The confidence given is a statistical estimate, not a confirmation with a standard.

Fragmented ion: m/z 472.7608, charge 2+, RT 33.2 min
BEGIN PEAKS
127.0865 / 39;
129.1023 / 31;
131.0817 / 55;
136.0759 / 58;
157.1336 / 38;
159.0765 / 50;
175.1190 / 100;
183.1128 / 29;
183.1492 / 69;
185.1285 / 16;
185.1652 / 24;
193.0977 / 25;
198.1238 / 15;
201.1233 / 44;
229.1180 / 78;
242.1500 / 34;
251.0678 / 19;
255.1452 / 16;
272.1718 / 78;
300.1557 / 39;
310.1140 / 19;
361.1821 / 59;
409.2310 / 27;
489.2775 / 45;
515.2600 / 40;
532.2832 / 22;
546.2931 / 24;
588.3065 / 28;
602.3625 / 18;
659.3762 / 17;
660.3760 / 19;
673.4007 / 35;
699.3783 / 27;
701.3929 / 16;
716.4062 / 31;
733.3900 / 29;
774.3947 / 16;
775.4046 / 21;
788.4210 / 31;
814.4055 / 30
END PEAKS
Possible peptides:
1) LDALK[+43.0058]GER, 85%
Modified residues: carbamylation on K5
Formula: C39H69N13O14
Theoretical neutral mass: 943.5087 Da
Share of listed intensity explained: 33%
Backbone bonds with an ion: 5 of 7
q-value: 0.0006
Protein: Spectrin (PTSG_09540, F2ULA6)
Measured neutral mass: 943.507 Da
Stretches of unproven order: L1-D2, G6-E7
Labelled peaks: 175.1190 (y1 +R); 361.1821 (y3 +GE); 532.2832 (y4 +K[+43.0058]); 716.4062 (y6 +AL); 229.1180 (b2 +LD); 300.1557 (b3 +A); 515.2600 (y4-NH3); 699.3783 (y6-NH3); 814.4055 (y7-NH3); 201.1233 (a2)

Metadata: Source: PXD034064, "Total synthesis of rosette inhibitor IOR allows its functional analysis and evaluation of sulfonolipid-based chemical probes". Protease for the digest: trypsin.